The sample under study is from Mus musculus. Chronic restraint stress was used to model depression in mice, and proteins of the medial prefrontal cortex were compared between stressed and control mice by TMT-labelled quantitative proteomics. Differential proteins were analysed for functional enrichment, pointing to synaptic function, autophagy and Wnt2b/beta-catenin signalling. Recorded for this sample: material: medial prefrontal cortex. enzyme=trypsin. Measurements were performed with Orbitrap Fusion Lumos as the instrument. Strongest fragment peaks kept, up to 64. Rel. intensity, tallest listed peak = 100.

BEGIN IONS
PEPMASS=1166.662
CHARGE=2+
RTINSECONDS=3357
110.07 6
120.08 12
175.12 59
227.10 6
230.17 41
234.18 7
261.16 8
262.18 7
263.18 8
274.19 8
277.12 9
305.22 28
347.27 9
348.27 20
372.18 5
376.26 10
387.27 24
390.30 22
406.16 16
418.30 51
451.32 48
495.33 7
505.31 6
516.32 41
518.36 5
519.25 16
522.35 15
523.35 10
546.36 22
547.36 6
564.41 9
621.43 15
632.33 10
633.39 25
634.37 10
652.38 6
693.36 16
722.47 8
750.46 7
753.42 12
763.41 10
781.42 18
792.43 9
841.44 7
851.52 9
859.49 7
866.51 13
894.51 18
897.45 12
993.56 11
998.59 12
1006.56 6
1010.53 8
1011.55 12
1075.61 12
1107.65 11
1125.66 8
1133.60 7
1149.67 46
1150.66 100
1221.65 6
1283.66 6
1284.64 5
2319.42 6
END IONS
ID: [+304.2071]-LQSPEFQSLFTEGLK[+304.2071] (0.99)
PTMs: a TMTpro tag on the N-terminus and a TMTpro tag on K15
Monoisotopic mass: 2331.2971 Da
Backbone bonds with an ion: 12 of 14
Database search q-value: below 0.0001
Order not fixed by the main ion series: P4-E5, Q7-S8
Annotation: y1 at 451.32, y2 at 564.41, y3 at 621.43, y4 at 750.46, y5 at 851.52, y6 at 998.59, b1 at 418.30, b2 at 546.36, b3 at 633.39, b5 at 859.49, b6 at 1006.56, b8 at 1221.65, a1 at 390.30, a2 at 518.36, imm(F) at 120.08, intact tag at 305.22